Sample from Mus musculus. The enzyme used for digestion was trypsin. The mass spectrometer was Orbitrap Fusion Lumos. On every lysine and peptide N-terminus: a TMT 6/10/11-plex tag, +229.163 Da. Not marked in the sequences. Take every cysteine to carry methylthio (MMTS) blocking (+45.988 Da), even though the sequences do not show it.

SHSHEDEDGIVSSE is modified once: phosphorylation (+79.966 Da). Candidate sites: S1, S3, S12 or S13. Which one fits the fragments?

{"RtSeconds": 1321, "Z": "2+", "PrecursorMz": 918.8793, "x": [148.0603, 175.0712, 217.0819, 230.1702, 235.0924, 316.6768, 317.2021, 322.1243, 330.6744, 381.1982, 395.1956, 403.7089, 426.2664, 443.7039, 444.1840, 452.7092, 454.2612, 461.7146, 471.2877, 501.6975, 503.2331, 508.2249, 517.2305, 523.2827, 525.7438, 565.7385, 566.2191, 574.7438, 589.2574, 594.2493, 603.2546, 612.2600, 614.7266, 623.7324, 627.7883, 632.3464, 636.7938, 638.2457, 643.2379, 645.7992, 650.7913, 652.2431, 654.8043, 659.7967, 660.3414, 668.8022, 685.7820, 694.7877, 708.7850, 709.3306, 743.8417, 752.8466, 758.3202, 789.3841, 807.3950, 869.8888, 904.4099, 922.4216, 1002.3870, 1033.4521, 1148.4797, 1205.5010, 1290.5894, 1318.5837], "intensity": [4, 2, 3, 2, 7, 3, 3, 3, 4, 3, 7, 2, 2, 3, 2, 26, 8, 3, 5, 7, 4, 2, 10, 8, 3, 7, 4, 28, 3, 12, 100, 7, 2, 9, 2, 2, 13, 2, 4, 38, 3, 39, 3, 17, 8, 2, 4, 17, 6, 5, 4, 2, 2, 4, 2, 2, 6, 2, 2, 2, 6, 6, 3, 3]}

The site turns out to be S3: SHS[Phospho]HEDEDGIVSSE. The fragment evidence, b1 at 317.2021 and b2 at 454.2612, agrees with S3 but not with S1. What is seen for b8^2 at 623.7324, b9^2 at 652.2431 and b10^2 at 708.7850 fits S3 and does not fit S12. Evidence: y2 at 235.0924, b8^2 at 623.7324 and b9^2 at 652.2431. Fits S3. Does not fit S13.

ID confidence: very high, 99%
Marked peaks: y1 (148.0603); SS internal (175.0712); y2-H2O (217.0819); cleaved tag (230.1702); y2 (235.0924); b1 (317.2021); y3 (322.1243); a2 (426.2664); b2 (454.2612); b7-H3PO4^2 (517.2305); b3-H3PO4 (523.2827); b7^2 (566.2191); b8-H3PO4^2 (574.7438); b3-H2O (603.2546); b8-H2O^2 (614.7266); b8^2 (623.7324); b9-H2O^2 (643.2379); b9^2 (652.2431); b10-H3PO4^2 (659.7967); b4-H3PO4 (660.3414); b10^2 (708.7850); b11-H3PO4^2 (709.3306); b12-H3PO4^2 (752.8466); b4 (758.3202); b5-H3PO4 (789.3841); parent-H3PO4^2 (869.8888); b6-H3PO4 (904.4099); b6 (1002.3870); b7-H3PO4 (1033.4521); b8-H3PO4 (1148.4797); b9-H3PO4 (1205.5010); b10-H3PO4 (1318.5837)